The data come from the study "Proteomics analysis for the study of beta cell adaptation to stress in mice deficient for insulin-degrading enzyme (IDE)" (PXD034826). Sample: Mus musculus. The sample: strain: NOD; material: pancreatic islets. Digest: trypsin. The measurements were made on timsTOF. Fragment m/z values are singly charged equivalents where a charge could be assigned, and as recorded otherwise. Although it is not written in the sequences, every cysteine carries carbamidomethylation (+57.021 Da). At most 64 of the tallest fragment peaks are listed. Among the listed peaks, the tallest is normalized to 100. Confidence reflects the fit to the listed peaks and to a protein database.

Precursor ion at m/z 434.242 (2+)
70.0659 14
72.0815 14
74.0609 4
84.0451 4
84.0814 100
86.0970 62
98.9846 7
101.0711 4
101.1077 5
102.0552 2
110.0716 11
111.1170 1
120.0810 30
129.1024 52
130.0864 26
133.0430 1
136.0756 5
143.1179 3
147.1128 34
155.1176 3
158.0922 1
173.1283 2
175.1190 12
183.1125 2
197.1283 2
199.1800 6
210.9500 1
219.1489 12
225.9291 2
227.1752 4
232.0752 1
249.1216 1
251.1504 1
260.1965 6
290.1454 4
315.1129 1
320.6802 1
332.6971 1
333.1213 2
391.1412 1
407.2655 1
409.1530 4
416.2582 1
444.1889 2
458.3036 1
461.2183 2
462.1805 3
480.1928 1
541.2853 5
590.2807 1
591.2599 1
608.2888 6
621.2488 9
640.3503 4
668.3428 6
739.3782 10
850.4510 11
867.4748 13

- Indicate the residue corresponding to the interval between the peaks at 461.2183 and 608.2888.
  A residue mass of 147.0684, that of phenylalanine (F), matches the observed gap of 147.0705.

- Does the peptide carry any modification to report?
  None.

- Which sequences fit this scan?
  KACTFIK, probability 99%

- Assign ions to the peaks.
  74.06  immonium T
84.08  immonium K-NH3
86.10  immonium L/I
101.11  a1+
120.08  immonium F
129.10  y1-H2O+
130.09  y1-NH3+
133.04  immonium C(cam)
147.11  y1+
183.11  b2-NH3+
260.20  y2+
315.11  internal-ACT-H2O
333.12  internal-ACT
391.14  internal-CTF-H2O
407.27  y3+
409.15  internal-CTF
444.19  b4-NH3+
461.22  b4+
480.19  internal-ACTF
590.28  b5-H2O+
591.26  b5-NH3+
608.29  b5+
668.34  y5+
739.38  y6+
867.47  precursor+

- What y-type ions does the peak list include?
  y1, y2, y3, y5 and y6.

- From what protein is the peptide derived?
  Dolichyl-diphosphooligosaccharide--protein glycosyltransferase subunit 2 (Rpn2, Q9DBG6), residues 70 to 76.

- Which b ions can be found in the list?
  b4 and b5.

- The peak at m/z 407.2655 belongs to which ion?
  The ion observed at m/z 407.2655 is y3+. It represents the last 3 residues (FIK), charge 1+.